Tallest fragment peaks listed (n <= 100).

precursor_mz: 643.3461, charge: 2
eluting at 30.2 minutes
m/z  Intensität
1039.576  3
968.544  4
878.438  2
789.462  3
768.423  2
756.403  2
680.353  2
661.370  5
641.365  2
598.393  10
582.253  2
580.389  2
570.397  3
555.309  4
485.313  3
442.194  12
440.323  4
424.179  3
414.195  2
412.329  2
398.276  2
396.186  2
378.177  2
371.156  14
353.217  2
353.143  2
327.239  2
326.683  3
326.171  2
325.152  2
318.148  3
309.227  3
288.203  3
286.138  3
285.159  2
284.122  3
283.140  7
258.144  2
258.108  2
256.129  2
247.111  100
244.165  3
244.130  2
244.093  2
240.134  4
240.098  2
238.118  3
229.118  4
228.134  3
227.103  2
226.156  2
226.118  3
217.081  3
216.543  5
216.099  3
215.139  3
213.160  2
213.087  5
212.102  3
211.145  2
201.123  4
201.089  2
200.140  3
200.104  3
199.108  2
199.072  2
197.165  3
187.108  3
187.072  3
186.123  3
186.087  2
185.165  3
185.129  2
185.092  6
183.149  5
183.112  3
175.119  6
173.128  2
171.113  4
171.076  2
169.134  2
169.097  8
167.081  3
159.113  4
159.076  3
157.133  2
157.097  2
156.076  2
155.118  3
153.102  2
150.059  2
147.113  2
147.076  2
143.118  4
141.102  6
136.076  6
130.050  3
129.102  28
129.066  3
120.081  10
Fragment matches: 247.11 [y2], 371.16 [PSAD internal], 442.19 [PSADA internal], 598.39 [b6], 440.32 [b4], 968.54 [b10], 284.12 [DAP internal], 238.12 [SAP-H2O internal], 570.40 [a6], 318.15 [y3], 1039.58 [b11], 309.23 [b3-H2O], 256.13 [SAP internal], 412.33 [a4], 150.06 [y1], 327.24 [b3], 258.11 [ADA internal], 211.15 [b2-NH3]
Peptide call: KVVISAPSADAPM, 99%
Modifications: none
Error: +2.2 ppm
Explained intensity: 39%
Bond coverage: 6 of 12
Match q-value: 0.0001
Precursor neutral mass: 1284.678 Da

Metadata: Sample details: organism: Alternaria alternata; material: resting conidia. The protein sample was treated with trypsin for digestion. Source instrument: Q Exactive.